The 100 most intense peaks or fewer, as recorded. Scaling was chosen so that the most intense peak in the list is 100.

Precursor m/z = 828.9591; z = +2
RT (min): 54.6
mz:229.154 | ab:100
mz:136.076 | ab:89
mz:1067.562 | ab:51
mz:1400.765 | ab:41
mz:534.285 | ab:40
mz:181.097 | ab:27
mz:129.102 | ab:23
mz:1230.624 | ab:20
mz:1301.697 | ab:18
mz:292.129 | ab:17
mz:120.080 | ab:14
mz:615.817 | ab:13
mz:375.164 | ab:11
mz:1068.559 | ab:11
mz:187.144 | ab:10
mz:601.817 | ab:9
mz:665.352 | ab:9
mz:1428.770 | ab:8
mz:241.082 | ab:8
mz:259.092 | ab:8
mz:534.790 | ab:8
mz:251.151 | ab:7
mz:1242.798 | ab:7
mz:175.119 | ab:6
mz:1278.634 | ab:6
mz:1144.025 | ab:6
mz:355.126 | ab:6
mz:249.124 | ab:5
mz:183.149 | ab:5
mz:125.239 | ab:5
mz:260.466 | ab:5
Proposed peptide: LHRPVTFTDYVVPL
Probability correct: 0.85
Modifications: none | Formula: C79H121N19O20 | Calculated mass: 1655.9035 Da | Mass error: +0.1 ppm | Matched intensity: 70% | Bonds covered: 5 of 13 | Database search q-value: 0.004 | Protein: Coagulation factor VII (F7, Q8K3U6) | Protein positions: 289-302 | Measured neutral mass: 1655.904 Da | Termini: one end was not made by the enzyme | Residues the ladder does not order: L1-H2, R3-D9, P13-L14
Annotated peaks:
F immonium	120.080
Y immonium	136.076
y2	229.154
TF internal	249.124
b2	251.151
b9^2	534.285
b9^2 iso1	534.790
b10^2	615.817
b11^2	665.352
b9	1067.562
b9 iso1	1068.559
b10	1230.624
a12	1400.765
b12	1428.770

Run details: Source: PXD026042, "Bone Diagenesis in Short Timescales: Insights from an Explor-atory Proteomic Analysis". The sample is from Rattus rattus. Sample conditions: material: limb bone; extract: acid-insoluble guanidine hydrochloride extract. Proteins were proteolysed with trypsin. What were the spectra measured on? Q Exactive HF.